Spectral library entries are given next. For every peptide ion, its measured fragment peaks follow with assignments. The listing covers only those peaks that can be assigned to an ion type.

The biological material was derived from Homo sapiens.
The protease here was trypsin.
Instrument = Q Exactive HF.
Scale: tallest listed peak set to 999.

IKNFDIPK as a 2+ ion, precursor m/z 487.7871
120.081 32 immonium F
129.103 999 y1-H2O
130.086 46 y1-NH3
147.113 106 y1
226.155 99 y2-H2O
234.124 37 NF-CO internal
242.187 53 b2
244.166 522 y2
262.119 214 NF internal
356.229 39 b3
357.251 74 y3
377.146 222 NFD internal
422.732 34 y7-NH3 2+
431.246 87 y7 2+
472.277 27 y4
490.231 49 NFDI internal
505.240 51 KNFD internal
590.331 18 a5
600.316 11 b5-H2O
601.298 17 b5-NH3
618.326 113 b5
619.341 55 y5
715.380 11 y6-H2O
716.363 26 y6-NH3
731.411 21 b6
733.390 220 y6
861.487 68 y7
Conf.: 0.99